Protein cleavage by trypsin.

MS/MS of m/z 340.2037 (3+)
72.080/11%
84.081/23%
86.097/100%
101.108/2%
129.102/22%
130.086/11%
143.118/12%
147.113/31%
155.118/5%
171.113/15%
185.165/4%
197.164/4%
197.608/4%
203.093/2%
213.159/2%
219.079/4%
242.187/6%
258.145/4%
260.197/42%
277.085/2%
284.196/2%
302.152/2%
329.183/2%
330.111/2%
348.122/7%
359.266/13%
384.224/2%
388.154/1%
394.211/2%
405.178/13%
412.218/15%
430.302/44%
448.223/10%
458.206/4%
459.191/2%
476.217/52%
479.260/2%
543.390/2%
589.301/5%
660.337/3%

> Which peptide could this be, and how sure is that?
KEM(ox)ALAVLK
Probability correct: 99%

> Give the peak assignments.
- L/I immonium, 86.097
- b4, 476.217
- y4, 430.302
- y2, 260.197
- y1, 147.113
- K-NH3 immonium, 84.081
- y1-H2O, 129.102
- b4-CH4SO, 412.218
- int. AV, 171.113
- y3, 359.266
- b3, 405.178
- int. AV-CO, 143.118
- V immonium, 72.080
- y1-NH3, 130.086
- a4, 448.223
- int. EM(ox)A, 348.122
- y2-H2O, 242.187
- b5, 589.301
- b2, 258.145
- int. VL-CO, 185.165
- b4-H2O, 458.206
- int. M(ox)A, 219.079
- b6, 660.337
- y5, 543.390
- b4-NH3, 459.191
- int. EM(ox)A-H2O, 330.111
- int. LAV, 284.196
- b3^2, 203.093
- a1, 101.108
- int. EM(ox), 277.085
- int. VL, 213.159
- b3-NH3, 388.154

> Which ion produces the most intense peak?
What appears at m/z 86.097 is L/I immonium, namely the immonium ion of leucine or isoleucine.

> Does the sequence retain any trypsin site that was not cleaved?
After K1; 1 in total.

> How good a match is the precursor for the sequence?
The calculated m/z comes out at 340.2037, for an error of 0.0 ppm.